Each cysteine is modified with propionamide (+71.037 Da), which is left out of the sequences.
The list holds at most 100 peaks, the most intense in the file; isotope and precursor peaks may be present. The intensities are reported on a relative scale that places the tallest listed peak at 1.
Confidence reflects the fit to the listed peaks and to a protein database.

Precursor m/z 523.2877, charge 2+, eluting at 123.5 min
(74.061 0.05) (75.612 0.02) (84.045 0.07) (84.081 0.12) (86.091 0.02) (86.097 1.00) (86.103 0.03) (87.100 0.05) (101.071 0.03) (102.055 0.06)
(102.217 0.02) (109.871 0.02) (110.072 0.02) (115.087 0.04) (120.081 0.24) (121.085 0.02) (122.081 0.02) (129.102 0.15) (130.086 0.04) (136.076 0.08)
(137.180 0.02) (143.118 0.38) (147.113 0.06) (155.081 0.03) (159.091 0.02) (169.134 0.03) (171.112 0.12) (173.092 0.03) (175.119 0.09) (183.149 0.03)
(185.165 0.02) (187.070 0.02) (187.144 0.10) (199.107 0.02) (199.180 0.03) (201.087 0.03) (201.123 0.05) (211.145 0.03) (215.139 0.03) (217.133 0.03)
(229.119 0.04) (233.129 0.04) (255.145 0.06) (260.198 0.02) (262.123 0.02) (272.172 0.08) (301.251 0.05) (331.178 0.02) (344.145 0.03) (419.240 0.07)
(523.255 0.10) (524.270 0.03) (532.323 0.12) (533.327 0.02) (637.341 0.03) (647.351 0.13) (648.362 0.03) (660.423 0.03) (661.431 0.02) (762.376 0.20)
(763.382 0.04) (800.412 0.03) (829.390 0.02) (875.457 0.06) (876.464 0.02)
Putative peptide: GLIDDLFPR (0.99)
Molecular formula: C48H76N12O14
Calculated monoisotopic mass: 1044.5604 Da
Mass error: +0.4 ppm
Bond coverage: 7 of 8
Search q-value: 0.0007
Fragment annotation:
ion	m/z
L/I immonium	86.097
L/I immonium iso1	87.100
F immonium	120.081
F immonium iso1	121.085
a2	143.118
b2	171.112
y1	175.119
internal-ID-CO	201.123
internal-ID	229.119
y2-NH3	255.145
y2	272.172
internal-IDD	344.145
y3	419.240
y4	532.323
y4 iso1	533.327
y5	647.351
y6	762.376
y6 iso1	763.382
y7	875.457
y7 iso1	876.464

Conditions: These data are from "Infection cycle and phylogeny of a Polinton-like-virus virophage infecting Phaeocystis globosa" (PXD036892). The study isolates and characterises a virophage (PgVV-14T) that co-infects the alga Phaeocystis globosa together with the giant virus PgV-14T. Proteomics was done on purified viral particles, a virophage-only lysate, and infected versus control cells at early, middle and late infection (4, 6 and 8 h). Experimental condition: method: Q Exactive HF. Enzyme used for proteolysis: trypsin. The fragmentation method was HCD.